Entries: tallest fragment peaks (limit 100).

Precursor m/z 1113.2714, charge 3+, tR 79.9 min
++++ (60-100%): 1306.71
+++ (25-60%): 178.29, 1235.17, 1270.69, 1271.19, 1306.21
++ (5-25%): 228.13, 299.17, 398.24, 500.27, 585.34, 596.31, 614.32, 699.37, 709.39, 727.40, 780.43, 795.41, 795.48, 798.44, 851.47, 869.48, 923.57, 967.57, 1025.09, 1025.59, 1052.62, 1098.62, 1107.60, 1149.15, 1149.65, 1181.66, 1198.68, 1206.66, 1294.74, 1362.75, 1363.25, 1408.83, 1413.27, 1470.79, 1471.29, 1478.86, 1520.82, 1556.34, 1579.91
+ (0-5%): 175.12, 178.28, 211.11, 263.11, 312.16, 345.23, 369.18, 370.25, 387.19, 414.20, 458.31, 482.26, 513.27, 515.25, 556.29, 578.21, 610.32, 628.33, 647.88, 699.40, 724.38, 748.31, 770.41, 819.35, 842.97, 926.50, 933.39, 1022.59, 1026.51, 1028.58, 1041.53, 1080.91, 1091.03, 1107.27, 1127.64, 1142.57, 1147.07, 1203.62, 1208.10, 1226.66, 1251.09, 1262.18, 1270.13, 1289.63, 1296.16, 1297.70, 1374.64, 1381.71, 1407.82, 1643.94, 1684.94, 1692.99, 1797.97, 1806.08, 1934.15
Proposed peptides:
1) VQAVDTIAAGDTFNGALITALLEEKPLPEAIR with an M+1 precursor 0.90
Modified residues: none
Theoretical neutral mass: 3335.7977 Da
Intensity explained: 31%
Precursor neutral mass: 3336.792 Da (M+1 peak)
Ions assigned:
y1	175.12
b2-NH3	211.11
b2	228.13
b3	299.17
internal-EEK-H2O	369.18
a4	370.25
internal-EEK	387.19
b4	398.24
internal-QAVD	414.20
internal-LEEK	500.27
b5	513.27
y5	585.34
b6-H2O	596.31
b6	614.32
y11²⁺	647.88
a7	699.40
b7-H2O	709.39
b7	727.40
b8-H2O	780.43
y7	795.48
b8	798.44
b9-H2O	851.47
b9	869.48
y8	923.57
b10	926.50
y18²⁺	967.57
b11	1041.53
y9	1052.62
precursor-NH3³⁺	1107.27
precursor-NH3³⁺ iso1	1107.60
b12	1142.57
y10	1181.66
b13	1289.63
y11	1294.74
y12	1407.82
y12 iso1	1408.83
y13	1478.86
y14	1579.91
y15	1692.99
y16	1806.08
y18	1934.15

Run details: Sample source (organism): Escherichia coli. Digestion: trypsin. Acquired on Orbitrap Fusion Lumos with HCD.